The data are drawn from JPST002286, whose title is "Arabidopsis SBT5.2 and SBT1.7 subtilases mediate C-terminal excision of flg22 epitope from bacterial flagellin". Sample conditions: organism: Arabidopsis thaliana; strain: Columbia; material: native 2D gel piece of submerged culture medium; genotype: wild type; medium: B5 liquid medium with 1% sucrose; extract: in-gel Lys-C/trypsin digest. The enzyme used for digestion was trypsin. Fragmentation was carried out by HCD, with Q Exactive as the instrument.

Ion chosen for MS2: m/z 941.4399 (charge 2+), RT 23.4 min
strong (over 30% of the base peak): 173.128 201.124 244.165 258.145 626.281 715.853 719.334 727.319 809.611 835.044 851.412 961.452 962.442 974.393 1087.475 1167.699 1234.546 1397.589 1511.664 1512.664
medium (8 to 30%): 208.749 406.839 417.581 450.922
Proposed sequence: TVGINYFIC[Carbamidomethyl]STPGHC[Carbamidomethyl]R (99%)
Bond coverage: 9 of 15; Stretches of unproven order: T1-V2, C9-S10, P12-R16
Matched peaks:
m/z 173.128: a2
m/z 201.124: b2
m/z 258.145: b3
m/z 626.281: y5
m/z 727.319: y6
m/z 974.393: y8
m/z 1087.475: y9
m/z 1234.546: y10
m/z 1397.589: y11
m/z 1511.664: y12
m/z 1512.664: y12 13C